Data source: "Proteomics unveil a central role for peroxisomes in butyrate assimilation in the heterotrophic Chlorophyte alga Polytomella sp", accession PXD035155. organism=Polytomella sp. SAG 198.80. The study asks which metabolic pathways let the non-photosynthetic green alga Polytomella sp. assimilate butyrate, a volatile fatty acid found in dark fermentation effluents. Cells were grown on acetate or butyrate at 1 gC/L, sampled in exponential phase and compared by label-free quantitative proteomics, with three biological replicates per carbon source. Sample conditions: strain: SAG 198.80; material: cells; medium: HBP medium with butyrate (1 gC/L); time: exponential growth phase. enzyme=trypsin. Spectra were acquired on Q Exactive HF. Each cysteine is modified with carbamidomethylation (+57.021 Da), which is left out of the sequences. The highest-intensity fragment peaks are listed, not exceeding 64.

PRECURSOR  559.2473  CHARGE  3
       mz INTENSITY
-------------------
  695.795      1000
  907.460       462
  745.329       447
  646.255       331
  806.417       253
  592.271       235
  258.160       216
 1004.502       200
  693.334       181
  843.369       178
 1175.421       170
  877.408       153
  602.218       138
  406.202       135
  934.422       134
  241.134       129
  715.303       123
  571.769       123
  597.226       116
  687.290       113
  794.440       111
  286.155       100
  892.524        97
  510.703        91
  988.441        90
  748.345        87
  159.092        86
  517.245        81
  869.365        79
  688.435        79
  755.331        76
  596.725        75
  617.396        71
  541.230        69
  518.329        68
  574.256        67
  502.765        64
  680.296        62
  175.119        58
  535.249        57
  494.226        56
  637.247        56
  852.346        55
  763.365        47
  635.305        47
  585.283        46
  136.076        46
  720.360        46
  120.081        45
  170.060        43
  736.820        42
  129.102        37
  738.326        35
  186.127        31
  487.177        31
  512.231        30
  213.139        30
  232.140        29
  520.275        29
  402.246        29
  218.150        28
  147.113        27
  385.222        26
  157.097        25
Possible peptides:
* WVVVGDENYGEGSSR with a sodium ion in place of a proton (+21.982 Da); the site is not settled (strong)
Measured neutral mass: 1674.720 Da
Ions assigned:
695.795: y13^2+
745.329: y14^2+
646.255: y12^2+
592.271: y6
258.160: a2
1175.421: y11-17
406.202: y4
687.290: y13-17^2+
286.155: b2
510.703: y9^2+
159.092: Imm-W
869.365: y8
755.331: y7
596.725: y11^2+
574.256: y6-18
175.119: y1
535.249: y5
637.247: y12-18^2+
852.346: y8-17
136.076: Imm-Y
736.820: y14-17^2+
129.102: VG-28 internal
385.222: b3
157.097: VG internal